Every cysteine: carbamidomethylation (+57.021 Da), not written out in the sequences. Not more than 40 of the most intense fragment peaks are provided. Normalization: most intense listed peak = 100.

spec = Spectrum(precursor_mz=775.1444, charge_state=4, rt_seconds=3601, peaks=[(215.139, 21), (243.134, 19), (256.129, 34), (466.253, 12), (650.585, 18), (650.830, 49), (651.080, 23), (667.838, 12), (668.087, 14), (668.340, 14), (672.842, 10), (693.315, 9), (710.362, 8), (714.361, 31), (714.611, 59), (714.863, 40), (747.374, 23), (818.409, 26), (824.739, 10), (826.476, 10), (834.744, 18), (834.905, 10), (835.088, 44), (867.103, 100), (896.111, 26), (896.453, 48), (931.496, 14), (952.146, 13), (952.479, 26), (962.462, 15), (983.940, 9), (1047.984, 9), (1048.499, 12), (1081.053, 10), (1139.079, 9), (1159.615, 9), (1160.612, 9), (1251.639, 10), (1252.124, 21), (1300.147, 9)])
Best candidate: LEPASPPEDTSAEVSRATVLDLAGNARSDK isolated at M+1 90%
Formula: C129H214N38O50; Matched intensity: 67%; Cleavages seen: 9 of 29; Protein match: General transcription factor II-I repeat domain-containing protein 1 (GTF2IRD1, Q9UHL9); Protein positions: 444-473; Taxon: Homo sapiens; Observed mass: 3096.548 Da (M+1 peak); Order taken from the database: L1-E2, P3-A4, P7-D9, T10-V19, L20-D21, G24-K30
Annotation:
| m/z | ion |
|---|---|
| 215.139 | a2 |
| 243.134 | b2 |
| 256.129 | internal PAS |
| 466.253 | y9²⁺ |
| 714.361 | y28⁴⁺ |
| 714.611 | y28⁴⁺ isotope |
| 714.863 | y28⁴⁺ 2nd isotope |
| 747.374 | y7 |
| 818.409 | y8 |
| 834.744 | y24³⁺ |
| 867.103 | y25³⁺ |
| 896.111 | y26³⁺ |
| 896.453 | y26³⁺ isotope |
| 931.496 | y9 |
| 952.146 | y28³⁺ |
| 952.479 | y28³⁺ isotope |
| 1081.053 | y21²⁺ |
| 1159.615 | y11 |
| 1160.612 | y11 isotope |
| 1251.639 | y24²⁺ |
| 1252.124 | b25-H2O²⁺ |
| 1300.147 | y25²⁺ |

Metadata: In terms of species, the sample is from Homo sapiens. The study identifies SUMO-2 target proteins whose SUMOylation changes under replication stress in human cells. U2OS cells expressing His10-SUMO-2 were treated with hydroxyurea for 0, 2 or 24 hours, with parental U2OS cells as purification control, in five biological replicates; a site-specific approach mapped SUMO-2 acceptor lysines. Recorded for this sample: strain: U2OS; treatment: untreated; time: 0 h; extract: His10-SUMO-2 conjugate purification (denaturing). The peptides result from digestion with trypsin. The experiment used HCD for fragmentation.